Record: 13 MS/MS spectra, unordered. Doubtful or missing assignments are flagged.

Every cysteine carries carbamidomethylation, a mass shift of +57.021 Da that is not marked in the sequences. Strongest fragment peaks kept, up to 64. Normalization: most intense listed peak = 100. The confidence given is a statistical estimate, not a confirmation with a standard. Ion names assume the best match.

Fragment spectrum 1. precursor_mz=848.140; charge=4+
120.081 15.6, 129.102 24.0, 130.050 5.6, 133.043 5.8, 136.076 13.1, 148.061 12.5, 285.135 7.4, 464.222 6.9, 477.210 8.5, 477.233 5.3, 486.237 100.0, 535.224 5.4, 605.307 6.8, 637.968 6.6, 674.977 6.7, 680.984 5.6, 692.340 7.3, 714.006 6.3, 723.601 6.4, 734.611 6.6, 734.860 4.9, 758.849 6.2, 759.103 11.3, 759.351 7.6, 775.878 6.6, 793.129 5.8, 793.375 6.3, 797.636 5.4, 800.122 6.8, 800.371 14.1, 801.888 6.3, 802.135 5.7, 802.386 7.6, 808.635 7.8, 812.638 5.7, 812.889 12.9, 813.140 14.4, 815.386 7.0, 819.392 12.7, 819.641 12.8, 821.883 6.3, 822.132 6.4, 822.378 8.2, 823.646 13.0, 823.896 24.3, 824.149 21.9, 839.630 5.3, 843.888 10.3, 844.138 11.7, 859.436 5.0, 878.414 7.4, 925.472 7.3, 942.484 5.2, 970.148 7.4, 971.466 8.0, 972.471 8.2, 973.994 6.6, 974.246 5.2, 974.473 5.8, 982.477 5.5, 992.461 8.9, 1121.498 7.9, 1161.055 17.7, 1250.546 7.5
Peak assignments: y4 = 477.210; y5 = 605.307; y6 = 692.340; y7 = 878.414; y8 = 992.461; y9 = 1121.498; y10 = 1250.546; y19^2 = 1161.055; b9^2 = 535.224; b16^3 = 637.968; b17^3 = 680.984; b18^3 = 714.006; b9-H3PO4 = 971.466; b9-H3PO4^2 = 486.237; precursor-H3PO4^4 = 823.646; precursor-NH3^4 = 843.888; imm(F) = 120.081; imm(Y) = 136.076; precursor-H3PO4^4 iso1 = 823.896; precursor-H3PO4^4 iso2 = 824.149; precursor-NH3^4 iso1 = 844.138; b9-H3PO4 iso1 = 972.471
Sequence: DS[Phospho]NSRRATTPLYHGFKEVEENWSKHFSS (confidence 30%); else DSNS[Phospho]RRATTPLYHGFKEVEENWSKHFSS (confidence 25%); else DSNSRRATT[Phospho]PLYHGFKEVEENWSKHFSS (confidence 20%); else DSNSRRAT[Phospho]TPLYHGFKEVEENWSKHFSS (confidence 5%)

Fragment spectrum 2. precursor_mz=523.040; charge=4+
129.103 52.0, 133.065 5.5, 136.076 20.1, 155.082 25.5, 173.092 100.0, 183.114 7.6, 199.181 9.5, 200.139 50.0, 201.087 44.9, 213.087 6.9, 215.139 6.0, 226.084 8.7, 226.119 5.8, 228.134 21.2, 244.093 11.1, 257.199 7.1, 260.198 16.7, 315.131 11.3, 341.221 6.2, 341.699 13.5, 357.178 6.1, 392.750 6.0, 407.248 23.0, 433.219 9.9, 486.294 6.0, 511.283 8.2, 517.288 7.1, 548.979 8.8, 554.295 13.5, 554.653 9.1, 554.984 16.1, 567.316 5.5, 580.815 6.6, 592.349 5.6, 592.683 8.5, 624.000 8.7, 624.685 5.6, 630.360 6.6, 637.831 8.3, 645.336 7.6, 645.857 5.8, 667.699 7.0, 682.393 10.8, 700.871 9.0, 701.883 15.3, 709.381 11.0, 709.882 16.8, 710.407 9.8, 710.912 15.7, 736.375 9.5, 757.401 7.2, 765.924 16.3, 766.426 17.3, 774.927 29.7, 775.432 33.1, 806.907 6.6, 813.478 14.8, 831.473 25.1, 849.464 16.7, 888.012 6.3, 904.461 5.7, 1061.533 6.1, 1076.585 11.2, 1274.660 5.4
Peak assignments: y2 = 260.198; y7 = 813.478; y7^2 = 407.248; y12^2 = 710.407; y13^2 = 774.927; y14^2 = 831.473; y14^3 = 554.653; y15^2 = 888.012; y15^3 = 592.349; y16^3 = 630.360; b2 = 201.087; b3 = 315.131; y13-H2O^2 = 765.924; y13-NH3^2 = 766.426; b13-NH3^2 = 736.375; a2 = 173.092; int. NLL = 341.221; int. ENL = 357.178; int. PDVNK = 554.295; int. PDVNKK = 682.393; y14^3 iso1 = 554.984; y15^3 iso1 = 592.683; y12^2 iso1 = 710.912; y13^2 iso1 = 775.432
Sequence: AENLLEALREHPDVNKKI (confidence 90%)
Formula: C91H153N27O29 | Cleavages seen: 7 of 17 | Specificity: one end was not made by the enzyme | Order not shown by the fragments: A1-E2, A7-H11, P12-K16, K17-I18

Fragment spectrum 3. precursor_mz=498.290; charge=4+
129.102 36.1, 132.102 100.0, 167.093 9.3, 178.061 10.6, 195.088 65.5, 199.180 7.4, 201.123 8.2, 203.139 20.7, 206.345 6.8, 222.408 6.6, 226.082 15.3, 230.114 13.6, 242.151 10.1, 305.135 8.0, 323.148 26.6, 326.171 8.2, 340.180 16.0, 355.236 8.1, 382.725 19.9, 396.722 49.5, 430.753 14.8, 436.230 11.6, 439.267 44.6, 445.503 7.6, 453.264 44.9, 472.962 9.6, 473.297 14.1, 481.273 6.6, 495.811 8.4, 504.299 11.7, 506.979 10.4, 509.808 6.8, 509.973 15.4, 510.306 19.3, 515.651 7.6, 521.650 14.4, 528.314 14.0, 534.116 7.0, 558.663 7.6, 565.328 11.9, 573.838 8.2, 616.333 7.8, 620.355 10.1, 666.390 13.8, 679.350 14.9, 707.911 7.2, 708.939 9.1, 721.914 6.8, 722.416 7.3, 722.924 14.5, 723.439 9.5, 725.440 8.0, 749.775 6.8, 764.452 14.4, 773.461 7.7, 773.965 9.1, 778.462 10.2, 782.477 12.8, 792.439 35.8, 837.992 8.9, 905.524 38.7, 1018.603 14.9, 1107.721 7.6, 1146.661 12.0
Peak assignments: y1 = 132.102; y2 = 203.139; b2 = 195.088; b3 = 323.148; b4 = 436.230; b6 = 679.350; b6^2 = 340.180; b7 = 792.439; b7^2 = 396.722; b8 = 905.524; b8^2 = 453.264; b9 = 1018.603; b9^2 = 509.808; b10 = 1146.661; b10^2 = 573.838; b12^2 = 666.390; b14^2 = 773.461; b15^3 = 558.663; b17^3 = 620.355; b3-H2O = 305.135; b10-NH3^2 = 565.328; b14-H2O^2 = 764.452; a2 = 167.093; int. TQ = 230.114; int. QL = 242.151; int. ILQ = 355.236; b14^2 iso1 = 773.965
Sequence: GHQLKDLILQKGITQNAL (confidence 99%)
Formula: C88H152N26O26 | Cleavages seen: 13 of 17 | Specificity: one end was not made by the enzyme | Order not shown by the fragments: G1-H2, K5-D6, K11-G12, I13-T14

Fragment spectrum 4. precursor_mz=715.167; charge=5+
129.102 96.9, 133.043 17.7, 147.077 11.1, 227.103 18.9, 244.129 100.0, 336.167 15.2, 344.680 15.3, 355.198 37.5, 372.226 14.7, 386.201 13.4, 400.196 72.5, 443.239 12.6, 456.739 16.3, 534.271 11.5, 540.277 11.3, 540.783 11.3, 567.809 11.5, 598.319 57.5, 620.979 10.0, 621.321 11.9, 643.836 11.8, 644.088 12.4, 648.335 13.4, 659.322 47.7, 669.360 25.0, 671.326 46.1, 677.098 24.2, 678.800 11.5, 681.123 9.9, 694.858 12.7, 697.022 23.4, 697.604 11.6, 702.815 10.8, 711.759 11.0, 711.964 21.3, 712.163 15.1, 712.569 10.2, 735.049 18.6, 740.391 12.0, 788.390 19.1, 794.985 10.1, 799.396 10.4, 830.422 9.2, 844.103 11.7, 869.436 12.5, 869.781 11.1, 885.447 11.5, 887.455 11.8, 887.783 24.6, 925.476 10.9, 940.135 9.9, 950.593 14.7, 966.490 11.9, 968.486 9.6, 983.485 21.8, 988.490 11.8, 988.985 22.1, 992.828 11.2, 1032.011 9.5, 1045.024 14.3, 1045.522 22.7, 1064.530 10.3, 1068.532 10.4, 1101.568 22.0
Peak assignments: y1 = 147.077; y2 = 244.129; y3 = 372.226; y5 = 598.319; y6 = 669.360; y7 = 740.391; y8 = 869.436; y9 = 983.485; y23^3 = 887.455; b4 = 534.271; b5 = 671.326; b5^2 = 336.167; b6 = 799.396; b6^2 = 400.196; b7^2 = 456.739; b13^3 = 540.277; b15^3 = 620.979; b16^2 = 988.490; b16^3 = 659.322; b17^2 = 1045.024; b17^3 = 697.022; b18^2 = 1101.568; b24^3 = 968.486; y2-NH3 = 227.103; y3-NH3 = 355.198; y10-H2O = 1064.530; precursor-NH3^5 = 711.759; imm(C(cam)) = 133.043; precursor-NH3^5 iso1 = 711.964; precursor-NH3^5 iso2 = 712.163; y23^3 iso1 = 887.783; b16^2 iso1 = 988.985; b17^2 iso1 = 1045.522
Sequence: DRVYHQLMGHRPQLEN[Deamidated]LLCKVNEAAPEKPQ (confidence 70%); else DRVYHQLMGHRPQ[Deamidated]LENLLCKVNEAAPEKPQ (confidence 15%); else DRVYHQLMGHR[Deamidated]PQLENLLCKVNEAAPEKPQ (confidence 10%)

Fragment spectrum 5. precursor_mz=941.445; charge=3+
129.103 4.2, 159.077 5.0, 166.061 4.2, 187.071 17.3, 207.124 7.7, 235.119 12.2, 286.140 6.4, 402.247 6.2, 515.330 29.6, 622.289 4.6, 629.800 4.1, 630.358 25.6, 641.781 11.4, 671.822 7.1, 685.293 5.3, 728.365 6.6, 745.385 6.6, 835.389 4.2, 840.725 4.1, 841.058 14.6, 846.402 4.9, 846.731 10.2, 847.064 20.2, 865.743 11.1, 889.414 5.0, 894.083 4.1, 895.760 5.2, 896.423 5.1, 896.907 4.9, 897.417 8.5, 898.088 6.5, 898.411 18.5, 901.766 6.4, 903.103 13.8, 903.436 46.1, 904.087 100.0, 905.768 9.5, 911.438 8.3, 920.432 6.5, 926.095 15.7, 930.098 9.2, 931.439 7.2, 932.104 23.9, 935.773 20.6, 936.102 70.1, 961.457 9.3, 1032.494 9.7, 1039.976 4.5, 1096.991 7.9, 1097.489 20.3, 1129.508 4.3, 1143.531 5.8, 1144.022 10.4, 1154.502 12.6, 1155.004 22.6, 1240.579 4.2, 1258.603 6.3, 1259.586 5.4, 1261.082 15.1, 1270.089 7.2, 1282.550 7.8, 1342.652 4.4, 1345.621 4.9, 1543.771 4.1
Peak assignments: none made
Sequence: unknown

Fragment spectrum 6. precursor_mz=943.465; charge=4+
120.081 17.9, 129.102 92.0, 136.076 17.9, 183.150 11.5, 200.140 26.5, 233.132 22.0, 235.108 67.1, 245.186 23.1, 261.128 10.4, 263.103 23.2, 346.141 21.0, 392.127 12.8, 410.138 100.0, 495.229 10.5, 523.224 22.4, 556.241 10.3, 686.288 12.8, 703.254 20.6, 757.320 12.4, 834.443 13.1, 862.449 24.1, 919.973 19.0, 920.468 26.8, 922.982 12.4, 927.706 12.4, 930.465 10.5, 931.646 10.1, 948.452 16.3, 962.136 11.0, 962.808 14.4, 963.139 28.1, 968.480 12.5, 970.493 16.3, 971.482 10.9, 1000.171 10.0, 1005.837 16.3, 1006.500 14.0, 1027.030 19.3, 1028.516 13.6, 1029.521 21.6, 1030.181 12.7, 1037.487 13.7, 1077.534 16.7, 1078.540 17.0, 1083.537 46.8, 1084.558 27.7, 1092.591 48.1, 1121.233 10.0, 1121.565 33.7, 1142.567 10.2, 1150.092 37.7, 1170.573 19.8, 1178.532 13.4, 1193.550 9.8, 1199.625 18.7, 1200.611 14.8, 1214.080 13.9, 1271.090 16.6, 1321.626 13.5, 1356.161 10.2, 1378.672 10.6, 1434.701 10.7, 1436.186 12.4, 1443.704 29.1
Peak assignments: y2 = 245.186; y16^2 = 922.982; y19^2 = 1092.591; y20^2 = 1150.092; y21^2 = 1199.625; y24^3 = 930.465; y25^2 = 1443.704; y25^3 = 962.808; y28^3 = 1083.537; y29^3 = 1121.233; b2 = 263.103; b3 = 410.138; b4 = 523.224; b5 = 686.288; b6 = 757.320; y25-H2O^2 = 1434.701; b3-CH4SO = 346.141; b3-H2O = 392.127; a2 = 235.108; a4 = 495.229; int. AK = 200.140; int. M[Oxidation]L-CO = 233.132; int. M[Oxidation]L = 261.128; int. PCCAVD = 703.254; imm(F) = 120.081; imm(Y) = 136.076; y25^3 iso1 = 963.139; y29^3 iso1 = 1121.565
Sequence: DFM[Oxidation]LYAKPCCAVDPIENEEDRKKAVSNIN[Deamidated]TLL (confidence 30%); else DFM[Oxidation]LYAKPCCAVDPIENEEDRKKAVSN[Deamidated]INTLL (confidence 30%); else DFM[Oxidation]LYAKPCCAVDPIEN[Deamidated]EEDRKKAVSNINTLL (confidence 25%)

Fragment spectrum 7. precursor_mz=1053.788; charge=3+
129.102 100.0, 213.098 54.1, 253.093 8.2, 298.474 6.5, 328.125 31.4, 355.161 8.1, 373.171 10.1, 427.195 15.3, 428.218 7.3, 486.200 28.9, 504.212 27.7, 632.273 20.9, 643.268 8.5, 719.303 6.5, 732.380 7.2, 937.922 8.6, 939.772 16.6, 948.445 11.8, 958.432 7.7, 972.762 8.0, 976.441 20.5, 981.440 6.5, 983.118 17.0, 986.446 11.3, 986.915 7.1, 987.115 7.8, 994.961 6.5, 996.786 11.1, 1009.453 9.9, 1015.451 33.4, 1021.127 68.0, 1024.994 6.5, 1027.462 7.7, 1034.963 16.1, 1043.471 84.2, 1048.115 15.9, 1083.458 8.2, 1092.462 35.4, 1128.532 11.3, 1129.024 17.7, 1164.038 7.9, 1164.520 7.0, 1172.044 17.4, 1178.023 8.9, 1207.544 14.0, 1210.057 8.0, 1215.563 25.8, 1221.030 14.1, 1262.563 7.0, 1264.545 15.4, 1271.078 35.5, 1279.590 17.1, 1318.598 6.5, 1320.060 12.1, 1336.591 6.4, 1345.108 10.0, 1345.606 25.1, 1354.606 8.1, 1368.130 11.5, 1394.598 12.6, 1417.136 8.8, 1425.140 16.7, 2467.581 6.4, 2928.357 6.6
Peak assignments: y2 = 213.098; y3 = 328.125; y4 = 427.195; y6 = 643.268; y17^2 = 986.915; y19^2 = 1092.462; y22^2 = 1221.030; y23^2 = 1264.545; b3 = 373.171; b4 = 504.212; b5 = 632.273; b6 = 719.303; b9 = 976.441; y17-H3PO4^2 = 937.922; y19-H3PO4^2 = 1043.471; y19-H2O^2 = 1083.458; y21-H3PO4^2 = 1128.532; y22-H3PO4^2 = 1172.044; y23-H3PO4^2 = 1215.563; y24-H3PO4^2 = 1279.590; y24-NH3^2 = 1320.060; y25-H3PO4^2 = 1345.108; b3-H2O = 355.161; b4-H2O = 486.200; b9-H2O = 958.432; b22-H3PO4^2 = 1210.057; b26-H3PO4^2 = 1425.140; a9 = 948.445; precursor-H3PO4^3 = 1021.127; precursor-NH3^3 = 1048.115; int. DH = 253.093; y21-H3PO4^2 iso1 = 1129.024; y25-H3PO4^2 iso1 = 1345.606
Sequence: DEKMQSSGIPNGGHIRQES[Phospho]QEQSEVDHG (confidence 80%)

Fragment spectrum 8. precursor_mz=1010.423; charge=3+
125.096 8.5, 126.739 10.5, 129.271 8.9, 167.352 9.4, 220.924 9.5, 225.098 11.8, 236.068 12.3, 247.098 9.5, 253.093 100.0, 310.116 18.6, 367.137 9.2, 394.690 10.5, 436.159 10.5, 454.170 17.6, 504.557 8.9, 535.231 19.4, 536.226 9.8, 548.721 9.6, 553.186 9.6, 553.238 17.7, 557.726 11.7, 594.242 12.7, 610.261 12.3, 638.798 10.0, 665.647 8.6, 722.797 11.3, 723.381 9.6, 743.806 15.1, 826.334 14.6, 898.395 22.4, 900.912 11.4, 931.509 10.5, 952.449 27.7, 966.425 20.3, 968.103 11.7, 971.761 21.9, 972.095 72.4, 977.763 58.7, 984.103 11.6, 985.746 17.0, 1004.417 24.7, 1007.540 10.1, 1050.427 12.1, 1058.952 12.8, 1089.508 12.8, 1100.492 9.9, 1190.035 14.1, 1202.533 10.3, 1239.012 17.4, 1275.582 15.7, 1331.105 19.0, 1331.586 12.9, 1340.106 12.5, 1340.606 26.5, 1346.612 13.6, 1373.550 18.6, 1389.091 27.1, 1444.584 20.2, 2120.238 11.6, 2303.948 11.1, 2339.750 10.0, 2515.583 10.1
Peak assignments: y10 = 1050.427; y11^2 = 594.242; y13 = 1373.550; y14 = 1444.584; y14^2 = 722.797; y22^2 = 1058.952; y26^2 = 1239.012; y30^2 = 1389.091; b2 = 253.093; b3 = 310.116; b4 = 367.137; b5 = 454.170; b6 = 553.238; b7 = 610.261; b9 = 826.334; b13^2 = 557.726; b17^2 = 743.806; y10-H3PO4 = 952.449; y11-H3PO4 = 1089.508; y13-H3PO4 = 1275.582; y14-H3PO4 = 1346.612; y26-H3PO4^2 = 1190.035; y30-H3PO4^2 = 1340.106; b5-H2O = 436.159; b6-H2O = 535.231; b13-H2O^2 = 548.721; a2 = 225.098; precursor-H3PO4^3 = 977.763; precursor-H2O^3 = 1004.417; y30-H3PO4^2 iso1 = 1340.606
Sequence: DHGGSVGSESGGSAVDSVAGEHSVSGRSS[Phospho]AYG (confidence 30%); else DHGGSVGSESGGSAVDSVAGEHSVS[Phospho]GRSSAYG (confidence 25%); else DHGGSVGSESGGSAVDSVAGEHSVSGRS[Phospho]SAYG (confidence 25%); else DHGGSVGSESGGSAVDSVAGEHS[Phospho]VSGRSSAYG (confidence 5%)

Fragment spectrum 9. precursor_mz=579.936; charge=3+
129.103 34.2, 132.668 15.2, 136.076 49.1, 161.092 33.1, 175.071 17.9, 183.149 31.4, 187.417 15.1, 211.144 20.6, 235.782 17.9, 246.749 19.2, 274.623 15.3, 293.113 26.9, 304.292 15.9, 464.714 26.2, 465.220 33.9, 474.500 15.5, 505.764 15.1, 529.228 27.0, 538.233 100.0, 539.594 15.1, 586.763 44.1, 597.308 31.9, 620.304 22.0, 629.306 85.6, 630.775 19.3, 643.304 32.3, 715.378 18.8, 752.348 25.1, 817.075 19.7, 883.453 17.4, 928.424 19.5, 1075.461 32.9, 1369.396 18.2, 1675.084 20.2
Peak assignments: y2 = 161.092; b2 = 293.113; b7 = 928.424; b7^2 = 464.714; b8 = 1075.461; b8^2 = 538.233; b9^2 = 586.763; b10^2 = 643.304; b8-H2O^2 = 529.228; int. PI-CO = 183.149; int. PI = 211.144; imm(Y) = 136.076
Sequence: EYIRHNDM[Oxidation]PIYEAA (confidence 90%)
Formula: C76H112N20O25S | Cleavages seen: 6 of 13 | Specificity: one end was not made by the enzyme | Order not shown by the fragments: E1-Y2, I3-D7, Y11-E12

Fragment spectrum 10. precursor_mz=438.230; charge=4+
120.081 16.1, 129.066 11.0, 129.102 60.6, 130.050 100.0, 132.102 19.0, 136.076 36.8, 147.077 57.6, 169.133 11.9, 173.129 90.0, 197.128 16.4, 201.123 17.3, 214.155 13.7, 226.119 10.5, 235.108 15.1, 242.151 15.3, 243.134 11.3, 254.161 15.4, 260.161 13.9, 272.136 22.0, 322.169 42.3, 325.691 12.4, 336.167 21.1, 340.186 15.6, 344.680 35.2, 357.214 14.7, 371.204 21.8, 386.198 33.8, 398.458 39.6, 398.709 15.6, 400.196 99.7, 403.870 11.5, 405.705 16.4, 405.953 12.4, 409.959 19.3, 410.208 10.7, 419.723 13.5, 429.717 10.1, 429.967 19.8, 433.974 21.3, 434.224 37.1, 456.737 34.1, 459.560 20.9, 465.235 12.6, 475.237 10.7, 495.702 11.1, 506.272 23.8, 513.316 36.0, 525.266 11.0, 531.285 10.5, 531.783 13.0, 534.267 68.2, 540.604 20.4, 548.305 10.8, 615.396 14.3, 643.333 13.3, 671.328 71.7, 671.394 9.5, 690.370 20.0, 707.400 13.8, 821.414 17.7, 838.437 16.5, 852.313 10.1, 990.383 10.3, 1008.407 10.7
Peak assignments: y1 = 132.102; y2 = 260.161; y3 = 357.214; y4 = 513.316; y5^2 = 325.691; y6 = 707.400; y7 = 838.437; y7^2 = 419.723; b2 = 272.136; b3 = 371.204; b4 = 534.267; b5 = 671.328; b5^2 = 336.167; b6^2 = 400.196; b7^2 = 456.737; b11^3 = 465.235; y2-H2O = 242.151; y2-NH3 = 243.134; y3-NH3 = 340.186; y6-NH3 = 690.370; y7-NH3 = 821.414; y9-NH3^2 = 531.783; a4 = 506.272; a5 = 643.333; precursor-NH3^4 = 433.974; imm(Y) = 136.076; precursor-NH3^4 iso1 = 434.224
Sequence: DRVYHQLMGHRPQL (confidence 99%)
Formula: C76H120N26O20S | Cleavages seen: 12 of 13 | Specificity: one end was not made by the enzyme | Order not shown by the fragments: D1-R2

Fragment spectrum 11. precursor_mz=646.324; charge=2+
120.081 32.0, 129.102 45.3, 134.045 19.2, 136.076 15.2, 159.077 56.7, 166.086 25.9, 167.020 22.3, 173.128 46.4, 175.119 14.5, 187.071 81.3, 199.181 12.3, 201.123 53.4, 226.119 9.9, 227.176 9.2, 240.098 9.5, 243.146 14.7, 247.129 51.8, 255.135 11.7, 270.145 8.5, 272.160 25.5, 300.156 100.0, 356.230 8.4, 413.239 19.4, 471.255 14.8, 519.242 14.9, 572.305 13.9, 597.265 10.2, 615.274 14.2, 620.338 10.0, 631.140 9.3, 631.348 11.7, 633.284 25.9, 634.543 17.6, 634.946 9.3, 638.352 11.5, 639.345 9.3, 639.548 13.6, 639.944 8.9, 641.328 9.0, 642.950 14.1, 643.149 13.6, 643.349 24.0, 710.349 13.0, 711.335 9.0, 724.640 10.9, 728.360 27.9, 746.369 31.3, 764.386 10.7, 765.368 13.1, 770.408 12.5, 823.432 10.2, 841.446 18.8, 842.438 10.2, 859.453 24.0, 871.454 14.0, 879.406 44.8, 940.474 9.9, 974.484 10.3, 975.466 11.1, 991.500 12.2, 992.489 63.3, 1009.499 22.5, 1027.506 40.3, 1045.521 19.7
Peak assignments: y1 = 134.045; y2 = 247.129; y7 = 765.368; y8 = 879.406; y9 = 992.489; b2 = 187.071; b3 = 300.156; b4 = 413.239; b7 = 770.408; b8 = 871.454; b10 = 1045.521; y9-H2O = 974.484; y9-NH3 = 975.466; b6-NH3 = 638.352; b9-H2O = 940.474; b10-H2O = 1027.506; a2 = 159.077; a3 = 272.160; int. SI-CO = 173.128; int. IL-CO = 199.181; int. SI = 201.123; int. IL = 227.176; int. NK = 243.146; int. LNK = 356.230; int. LNKN[Deamidated] = 471.255
Sequence: DAILNKN[Deamidated]TSSID (confidence 60%); else DAILN[Deamidated]KNTSSID (confidence 40%)

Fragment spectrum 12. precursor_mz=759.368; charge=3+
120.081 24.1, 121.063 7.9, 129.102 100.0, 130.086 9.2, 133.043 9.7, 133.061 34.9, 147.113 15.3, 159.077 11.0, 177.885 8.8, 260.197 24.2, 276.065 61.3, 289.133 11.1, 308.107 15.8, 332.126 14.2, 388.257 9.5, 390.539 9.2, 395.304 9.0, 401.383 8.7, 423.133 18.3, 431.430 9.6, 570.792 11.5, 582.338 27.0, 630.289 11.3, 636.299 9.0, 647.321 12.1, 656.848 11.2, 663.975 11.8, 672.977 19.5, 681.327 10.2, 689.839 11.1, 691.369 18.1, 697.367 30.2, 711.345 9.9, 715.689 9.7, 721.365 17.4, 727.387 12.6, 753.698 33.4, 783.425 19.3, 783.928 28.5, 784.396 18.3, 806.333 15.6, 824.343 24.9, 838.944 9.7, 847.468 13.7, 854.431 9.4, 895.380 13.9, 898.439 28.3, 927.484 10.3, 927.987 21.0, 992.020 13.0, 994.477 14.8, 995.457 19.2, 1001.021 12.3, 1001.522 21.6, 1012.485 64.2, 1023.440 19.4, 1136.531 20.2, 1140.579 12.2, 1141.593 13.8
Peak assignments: y1 = 147.113; y2 = 260.197; y3 = 388.257; y5 = 582.338; y6 = 697.367; y7 = 784.396; y8 = 898.439; y9 = 1012.485; y10 = 1140.579; y10^2 = 570.792; y13^2 = 691.369; y15^2 = 783.425; y16^2 = 847.468; y17^2 = 927.484; y18^2 = 1001.021; b2 = 276.065; b3 = 423.133; b6 = 824.343; b7 = 895.380; b9 = 1023.440; b10 = 1136.531; b12^2 = 689.839; y1-H2O = 129.102; y1-NH3 = 130.086; y9-H2O = 994.477; y9-NH3 = 995.457; y18-H2O^2 = 992.020; b6-H2O = 806.333; b12-NH3^2 = 681.327; precursor-NH3^3 = 753.698; int. CK = 289.133; int. CF = 308.107; imm(F) = 120.081; imm(C(cam)) = 133.043; y15^2 iso1 = 783.928; y17^2 iso1 = 927.987; y18^2 iso1 = 1001.522
Sequence: DCFCKIAAGIKNNSN[Deamidated]GHQLK (confidence 98%)
Formula: C95H154N30O31S2 | Cleavages seen: 16 of 19 | Order not shown by the fragments: D1-C2, A8-G9, G16-H17

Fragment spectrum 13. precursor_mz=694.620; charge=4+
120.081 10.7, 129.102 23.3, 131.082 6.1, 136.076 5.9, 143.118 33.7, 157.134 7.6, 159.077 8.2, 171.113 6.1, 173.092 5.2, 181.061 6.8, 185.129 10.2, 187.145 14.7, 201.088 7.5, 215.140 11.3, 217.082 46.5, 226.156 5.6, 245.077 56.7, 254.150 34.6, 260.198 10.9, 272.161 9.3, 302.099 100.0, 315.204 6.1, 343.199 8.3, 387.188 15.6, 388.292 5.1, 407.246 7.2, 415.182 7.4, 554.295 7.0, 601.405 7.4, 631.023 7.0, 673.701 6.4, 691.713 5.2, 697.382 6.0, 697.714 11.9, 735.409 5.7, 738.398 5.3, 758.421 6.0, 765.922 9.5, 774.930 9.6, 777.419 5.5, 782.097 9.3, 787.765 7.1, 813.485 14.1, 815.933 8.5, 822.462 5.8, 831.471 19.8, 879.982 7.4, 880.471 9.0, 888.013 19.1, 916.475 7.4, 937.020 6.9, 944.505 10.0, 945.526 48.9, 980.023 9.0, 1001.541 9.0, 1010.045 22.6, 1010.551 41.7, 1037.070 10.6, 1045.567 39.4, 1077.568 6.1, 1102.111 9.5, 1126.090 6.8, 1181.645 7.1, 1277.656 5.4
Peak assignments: y2 = 260.198; y3 = 388.292; y5 = 601.405; y7 = 813.485; y7^2 = 407.246; y13^2 = 774.930; y14^2 = 831.471; y15^2 = 888.013; y16^2 = 945.526; y17^2 = 1010.045; y17^3 = 673.701; y18^2 = 1045.567; y18^3 = 697.382; y19^2 = 1102.111; y21^3 = 787.765; b2 = 245.077; b3 = 302.099; b4 = 415.182; y13-H2O^2 = 765.922; y14-H2O^2 = 822.462; y16-NH3^2 = 937.020; y17-NH3^2 = 1001.541; a2 = 217.082; a4 = 387.188; int. GT-CO = 131.082; int. GI-CO = 143.118; int. LA-CO = 157.134; int. GT = 159.077; int. GI = 171.113; int. AE-CO = 173.092; int. LA = 185.129; int. TL-CO = 187.145; int. AE = 201.088; int. TL = 215.140; int. IGT-H2O = 254.150; int. IGT = 272.161; int. GTLA = 343.199; int. PDVNK = 554.295; y18^3 iso1 = 697.714; y17^2 iso1 = 1010.551
Sequence: DEGIGTLAEN[Deamidated]LLEALREHPDVNKKI (confidence 99%)
Formula: C120H199N33O42 | Cleavages seen: 14 of 24 | Order not shown by the fragments: D1-E2, G5-T6, E13-H18, P19-D20, V21-N22, K24-I25

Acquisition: The proteins were cleaved with Asp-N. The instrument in this experiment was Orbitrap Exploris 480; ions were fragmented by HCD.